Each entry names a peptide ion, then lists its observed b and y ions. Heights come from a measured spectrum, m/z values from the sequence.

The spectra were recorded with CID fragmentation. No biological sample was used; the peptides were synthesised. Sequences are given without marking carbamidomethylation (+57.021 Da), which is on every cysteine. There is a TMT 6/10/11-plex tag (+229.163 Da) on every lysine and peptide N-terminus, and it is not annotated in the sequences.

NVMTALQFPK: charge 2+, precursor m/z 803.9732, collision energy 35
344.213 / 0.19 b1
376.276 / 0.20 y1
443.282 / 0.24 b2
473.328 / 1.00 y2
574.322 / 0.23 b3
620.397 / 0.41 y3
675.370 / 0.23 b4
746.407 / 0.36 b5
748.456 / 0.22 y4
859.491 / 0.34 b6
861.540 / 0.23 y5
932.577 / 0.17 y6
987.549 / 0.57 b7
1033.624 / 0.23 y7
1134.618 / 0.47 b8
1164.665 / 0.24 y8
1231.671 / 0.01 b9
1263.733 / 0.07 y9

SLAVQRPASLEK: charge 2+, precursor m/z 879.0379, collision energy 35
317.202 / 0.25 b1
376.276 / 1.00 y1
430.286 / 0.42 b2
442.779 / 0.02 b6 2+
501.323 / 0.77 b3
505.318 / 0.33 y2
515.316 / 0.05 y7 2+
526.824 / 0.01 b8 2+
570.340 / 0.11 b9 2+
579.346 / 0.05 y8 2+
600.392 / 0.58 b4
618.402 / 0.23 y3
626.882 / 0.10 b10 2+
628.880 / 0.10 y9 2+
664.398 / 0.14 y10 2+
691.404 / 0.65 b11 2+
705.434 / 0.34 y4
720.940 / 0.24 y11 2+
728.450 / 0.48 b5
776.472 / 0.13 y5
873.524 / 0.40 y6
884.552 / 0.28 b6
981.604 / 0.03 b7
1029.625 / 0.20 y7
1052.641 / 0.13 b8
1139.673 / 0.17 b9
1157.684 / 0.25 y8
1252.757 / 0.17 b10
1256.752 / 0.28 y9
1327.790 / 0.32 y10
1381.800 / 0.96 b11
1440.874 / 0.17 y11

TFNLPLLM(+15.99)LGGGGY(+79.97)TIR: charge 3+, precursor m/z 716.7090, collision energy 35
288.203 / 0.02 y2
345.155 / 0.01 y5 2+
373.665 / 0.07 y6 2+
389.251 / 0.08 y3
402.176 / 0.10 y7 2+
430.687 / 0.02 y8 2+
478.286 / 0.02 b2
487.229 / 0.19 y9 2+
560.746 / 0.16 y10 2+
592.329 / 0.05 b3
617.289 / 0.19 y11 2+
632.280 / 0.15 y4
673.831 / 1.00 y12 2+
689.302 / 0.53 y5
705.413 / 0.40 b4
746.323 / 0.42 y6
778.899 / 0.02 y14 2+
802.466 / 0.02 b5
803.345 / 0.58 y7
835.920 / 0.02 y15 2+
860.366 / 0.94 y8
915.550 / 0.31 b6
973.450 / 0.19 y9
1028.634 / 0.24 b7
1120.486 / 0.08 y10
1175.670 / 0.13 b8
1233.570 / 0.02 y11
1288.754 / 0.02 b9

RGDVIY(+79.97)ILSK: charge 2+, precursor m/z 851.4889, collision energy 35
376.276 / 0.57 y1
385.740 / 0.04 b5 2+
386.271 / 0.28 b1
443.293 / 0.05 b2
463.308 / 0.26 y2
507.255 / 0.02 b6 2+
523.298 / 0.04 y6 2+
558.320 / 0.91 b3
563.797 / 0.20 b7 2+
572.833 / 0.05 y7 2+
576.392 / 0.23 y3
620.339 / 0.11 b8 2+
630.346 / 0.03 y8 2+
657.388 / 0.24 b4
658.857 / 0.09 y9 2+
663.855 / 0.01 b9 2+
689.476 / 0.23 y4
770.472 / 0.20 b5
932.506 / 0.20 y5
1013.502 / 0.17 b6
1045.590 / 0.29 y6
1126.586 / 0.16 b7
1144.658 / 1.00 y7
1239.670 / 0.35 b8
1259.685 / 0.35 y8
1316.706 / 0.39 y9
1326.702 / 0.14 b9

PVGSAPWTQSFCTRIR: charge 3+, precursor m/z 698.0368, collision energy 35
288.203 / 0.04 y2
426.291 / 0.10 b2
426.729 / 0.08 y6 2+
444.304 / 0.02 y3
470.245 / 0.04 y7 2+
483.313 / 0.10 b3
534.274 / 0.08 y8 2+
545.352 / 0.08 y4
570.345 / 0.26 b4
584.798 / 0.32 y9 2+
641.382 / 1.00 b5
677.838 / 0.44 y10 2+
705.382 / 0.04 y5
726.364 / 0.10 y11 2+
738.435 / 0.04 b6
761.883 / 0.08 y12 2+
805.399 / 0.18 y13 2+
833.910 / 0.42 y14 2+
852.451 / 0.10 y6
883.444 / 0.24 y15 2+
902.954 / 0.74 b14 2+
924.514 / 0.34 b7
939.483 / 0.10 y7
959.496 / 0.76 b15 2+
1025.562 / 0.12 b8
1067.542 / 0.02 y8
1153.620 / 0.04 b9
1240.652 / 0.06 b10